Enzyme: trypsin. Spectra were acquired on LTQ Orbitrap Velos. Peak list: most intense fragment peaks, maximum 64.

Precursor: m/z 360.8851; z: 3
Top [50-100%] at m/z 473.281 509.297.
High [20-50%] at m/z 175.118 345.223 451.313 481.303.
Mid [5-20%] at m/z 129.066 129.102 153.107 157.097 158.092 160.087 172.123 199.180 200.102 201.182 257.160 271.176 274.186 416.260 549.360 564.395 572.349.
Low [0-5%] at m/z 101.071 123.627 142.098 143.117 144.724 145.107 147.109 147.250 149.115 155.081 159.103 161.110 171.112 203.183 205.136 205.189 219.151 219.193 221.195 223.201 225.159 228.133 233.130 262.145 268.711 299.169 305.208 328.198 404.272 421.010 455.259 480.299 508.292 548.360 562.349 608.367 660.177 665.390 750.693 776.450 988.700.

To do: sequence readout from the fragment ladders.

The precursor sits at m/z 360.8851 with charge 3+, so the neutral mass is 1079.633 Da.

With water plus a proton (19.018) as the starting point, the y ladder from the C-terminus reads:
y1 175.118: +156.100 = R
y2 274.186: +99.068 = V
y3 345.223: +71.037 = A
y4 416.260: +71.037 = A
y5 473.281: +57.021 = G
y6 572.349: +99.068 = V
Whole peptide (MH+) minus the last y ion: 508.29 = a gap that fits F + G, after taking off the terminal +304.21 (order open)

b series (read from the N-terminus; start 1.007, a proton):
b2 509.297: +508.290 = a gap that fits F + G, after taking off the terminal +304.21 (order open)
b3 608.367: +99.070 = V
b4 665.390: +57.023 = G

Result: [508.290 Da]VGAAVR, incomplete where a mass is shown.

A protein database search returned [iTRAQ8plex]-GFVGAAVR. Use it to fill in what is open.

Gap 508.290 -> [iTRAQ8plex]-GF (508.295)
The whole peptide comes to 1079.639 Da, against 1079.633 measured.

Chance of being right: 0.99
Matched peaks: 101.071 internal GA-CO, 129.066 internal GA, 129.102 internal VG-CO, 143.117 internal AV-CO, 157.097 internal VG, 158.092 y(1)-NH3, 171.112 internal AV, 175.118 y(1), 200.102 internal GAA, 228.133 internal VGA, 257.160 y(2)-NH3, 274.186 y(2), 299.169 internal VGAA, 328.198 y(3)-NH3, 345.223 y(3), 416.260 y(4), 473.281 y(5), 481.303 a(2), 509.297 b(2), 572.349 y(6), 608.367 b(3), 665.390 b(4)